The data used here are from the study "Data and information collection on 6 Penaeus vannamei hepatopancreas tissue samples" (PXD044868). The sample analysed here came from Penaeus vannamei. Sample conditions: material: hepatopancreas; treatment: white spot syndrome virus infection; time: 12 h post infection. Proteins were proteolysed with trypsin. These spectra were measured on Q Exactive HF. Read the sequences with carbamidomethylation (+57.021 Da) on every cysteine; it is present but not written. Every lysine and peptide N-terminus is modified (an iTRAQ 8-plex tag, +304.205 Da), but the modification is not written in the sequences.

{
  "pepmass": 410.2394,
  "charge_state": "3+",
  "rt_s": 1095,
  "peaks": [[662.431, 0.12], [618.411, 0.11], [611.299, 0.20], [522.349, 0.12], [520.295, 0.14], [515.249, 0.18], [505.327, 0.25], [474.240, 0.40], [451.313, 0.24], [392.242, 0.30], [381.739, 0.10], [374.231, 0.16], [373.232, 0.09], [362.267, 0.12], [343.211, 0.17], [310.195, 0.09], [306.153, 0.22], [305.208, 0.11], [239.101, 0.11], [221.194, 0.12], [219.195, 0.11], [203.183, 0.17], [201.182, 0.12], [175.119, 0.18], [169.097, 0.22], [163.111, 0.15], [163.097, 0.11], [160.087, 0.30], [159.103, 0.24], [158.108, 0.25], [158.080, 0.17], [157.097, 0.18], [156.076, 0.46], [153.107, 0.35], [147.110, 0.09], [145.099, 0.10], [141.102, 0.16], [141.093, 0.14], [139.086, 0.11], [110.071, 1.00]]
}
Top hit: SIIHGQGGR, probability 0.98
Mods: only the fixed ones
Formula: C45[13C]7H89N18[15N]O15
Calculated mass: 1227.6991 Da
Mass error: -2.2 ppm
Intensity explained: 33%
Observed mass: 1227.696 Da
Assigned peaks: 110.071 imm H | 175.119 y1 | 306.153 y6^2 | 392.242 b1 | 474.240 y5 | 505.327 b2 | 611.299 y6 | 618.411 b3